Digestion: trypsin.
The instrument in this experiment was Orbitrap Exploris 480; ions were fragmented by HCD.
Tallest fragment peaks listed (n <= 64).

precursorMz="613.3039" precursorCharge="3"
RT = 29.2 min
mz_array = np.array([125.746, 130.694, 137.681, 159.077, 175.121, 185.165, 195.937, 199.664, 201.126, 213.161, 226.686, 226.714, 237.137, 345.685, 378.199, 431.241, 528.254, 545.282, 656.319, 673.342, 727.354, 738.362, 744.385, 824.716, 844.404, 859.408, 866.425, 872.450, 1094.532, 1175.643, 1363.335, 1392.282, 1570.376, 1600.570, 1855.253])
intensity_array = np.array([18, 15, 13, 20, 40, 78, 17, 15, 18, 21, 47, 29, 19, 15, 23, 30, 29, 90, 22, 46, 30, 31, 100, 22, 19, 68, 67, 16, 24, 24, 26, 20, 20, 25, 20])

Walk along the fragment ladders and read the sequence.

Converting the precursor at m/z 613.3039 (3+) to neutral mass gives 1836.890 Da.

With water plus a proton (19.018) as the starting point, the y ladder from the C-terminus reads:
y1 175.121: +156.103 = R
y3 431.241: +256.120 = tentatively Q + Q
y4 545.282: +114.041 = N
y5 673.342: +128.060 = Q
y6 744.385: +71.043 = A
y7 859.408: +115.023 = D
Last y ion to whole peptide (MH+): 978.49 = an unresolved gap

Here is the b series, read from the N-terminus and starting from a proton (1.007):
b2 213.161: +212.154 = maybe L/I + V; order not shown
b(n) 738.362: +525.201 = an unresolved gap
b(n) 866.425: +128.063 = Q
b(n) 1094.532: +228.107 = maybe D + L/I, or E + V, or M + P; order not shown

Joining the ladders at b 866.425 and y 859.408: 113.07 = L/I

So far the sequence reads [gap 212.154][gap 525.201]QLDAQN[gap 256.120]R, with masses in place of the unread parts. I and L are not distinguished.

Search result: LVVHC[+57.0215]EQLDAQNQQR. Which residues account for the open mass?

The gap of 212.154 is LV, calculated 212.152.
The gap of 525.201 is VHC[+57.0215]E, calculated 525.201.
The gap of 256.120 is QQ, calculated 256.117.
Peptide mass: 1836.890 Da (calculated).

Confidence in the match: 99%
Ion assignments:
175.121,y1
185.165,a2
213.161,b2
237.137,internal VH
431.241,y3
528.254,y4-NH3
545.282,y4
656.319,y5-NH3
673.342,y5
727.354,y6-NH3
738.362,b6
744.385,y6
859.408,y7
866.425,b7
1094.532,b9